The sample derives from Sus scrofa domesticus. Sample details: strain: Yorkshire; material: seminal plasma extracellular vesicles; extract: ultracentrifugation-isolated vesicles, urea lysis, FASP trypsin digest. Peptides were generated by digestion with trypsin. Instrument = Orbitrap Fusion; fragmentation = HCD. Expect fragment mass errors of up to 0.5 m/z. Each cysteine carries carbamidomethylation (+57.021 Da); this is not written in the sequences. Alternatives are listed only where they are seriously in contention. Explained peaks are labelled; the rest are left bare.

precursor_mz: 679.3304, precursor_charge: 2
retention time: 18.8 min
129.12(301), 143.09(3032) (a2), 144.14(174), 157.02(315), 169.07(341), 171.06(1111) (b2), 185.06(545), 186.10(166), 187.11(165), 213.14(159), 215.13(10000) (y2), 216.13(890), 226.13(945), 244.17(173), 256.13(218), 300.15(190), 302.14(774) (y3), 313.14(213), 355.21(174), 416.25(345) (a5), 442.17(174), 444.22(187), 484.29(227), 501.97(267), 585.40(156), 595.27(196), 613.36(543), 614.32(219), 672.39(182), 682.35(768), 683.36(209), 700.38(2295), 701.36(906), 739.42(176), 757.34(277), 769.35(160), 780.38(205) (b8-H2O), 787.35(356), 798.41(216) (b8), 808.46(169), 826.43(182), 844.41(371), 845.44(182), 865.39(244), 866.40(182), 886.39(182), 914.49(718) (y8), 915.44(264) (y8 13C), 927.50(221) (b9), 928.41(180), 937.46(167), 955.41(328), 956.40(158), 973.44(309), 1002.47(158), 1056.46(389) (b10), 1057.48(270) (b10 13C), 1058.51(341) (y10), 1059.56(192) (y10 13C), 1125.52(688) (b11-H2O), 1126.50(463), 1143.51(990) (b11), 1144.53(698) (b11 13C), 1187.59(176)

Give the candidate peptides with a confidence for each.
- GIEGSPKEEESPV, secure, 99%